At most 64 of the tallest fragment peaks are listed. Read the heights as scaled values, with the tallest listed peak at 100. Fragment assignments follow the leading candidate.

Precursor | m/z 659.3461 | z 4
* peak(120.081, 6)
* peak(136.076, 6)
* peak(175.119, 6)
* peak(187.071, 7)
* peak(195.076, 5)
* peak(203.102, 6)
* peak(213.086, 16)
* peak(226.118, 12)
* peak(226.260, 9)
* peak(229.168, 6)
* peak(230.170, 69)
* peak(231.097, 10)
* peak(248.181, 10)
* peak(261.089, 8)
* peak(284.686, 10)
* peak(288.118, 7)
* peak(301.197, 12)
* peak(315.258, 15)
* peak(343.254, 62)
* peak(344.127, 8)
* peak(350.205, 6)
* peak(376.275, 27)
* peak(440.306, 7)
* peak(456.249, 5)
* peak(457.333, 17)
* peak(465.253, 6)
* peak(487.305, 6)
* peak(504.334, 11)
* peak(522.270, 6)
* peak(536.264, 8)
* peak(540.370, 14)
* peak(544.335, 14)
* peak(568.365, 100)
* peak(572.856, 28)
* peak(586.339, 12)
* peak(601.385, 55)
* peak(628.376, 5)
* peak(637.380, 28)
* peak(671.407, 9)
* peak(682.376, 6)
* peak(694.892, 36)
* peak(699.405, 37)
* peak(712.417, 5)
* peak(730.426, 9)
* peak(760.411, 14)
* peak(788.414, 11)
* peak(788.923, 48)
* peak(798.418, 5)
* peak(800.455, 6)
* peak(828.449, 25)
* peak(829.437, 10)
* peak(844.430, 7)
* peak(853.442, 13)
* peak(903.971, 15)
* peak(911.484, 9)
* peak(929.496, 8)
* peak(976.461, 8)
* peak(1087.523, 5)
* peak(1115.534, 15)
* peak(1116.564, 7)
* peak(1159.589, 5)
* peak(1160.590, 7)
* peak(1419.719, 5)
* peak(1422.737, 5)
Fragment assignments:
376.28: y_1
504.33: y_2
601.39: y_3
301.20: y_3++
730.43: y_4
572.86: y_6++
637.38: y_7++
694.89: y_8++
760.41: y_9++
788.92: y_10++
853.44: y_11++
903.97: y_12++
343.25: b_1
440.31: b_2
568.37: b_3
699.41: b_4
828.45: b_5
929.50: b_6
487.31: y_2-NH3
712.42: y_4-H2O
628.38: y_7-H2O++
682.38: b_4-NH3
911.48: b_6-H2O
315.26: a_1
540.37: a_3
671.41: a_4
800.46: a_5
187.07: internal-EG
203.10: internal-ET-CO
213.09: internal-ET-H2O
226.12: internal-PQ
231.10: internal-ET
261.09: internal-ME
288.12: internal-TEG
230.17: whole tag
What it could be:
#1 [+229.1629]-LPQMETEGMDEGK[+229.1629]EPQK[+229.1629]	very strong, 99%
Modified residues: a TMT 6/10/11-plex tag on the N-terminus, a TMT 6/10/11-plex tag on K13 and a TMT 6/10/11-plex tag on K17
Elemental formula: C104[13C]12H191N24[15N]3O37S2
Calculated monoisotopic mass: 2633.3649 Da
Share of listed intensity explained: 76%
Backbone bonds with an ion: 15 of 16
Taxon: Homo sapiens

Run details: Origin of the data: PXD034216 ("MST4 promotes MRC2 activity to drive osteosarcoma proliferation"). This one is from Homo sapiens. Digestion was done with trypsin. Recorded with HCD fragmentation (instrument: Orbitrap Fusion).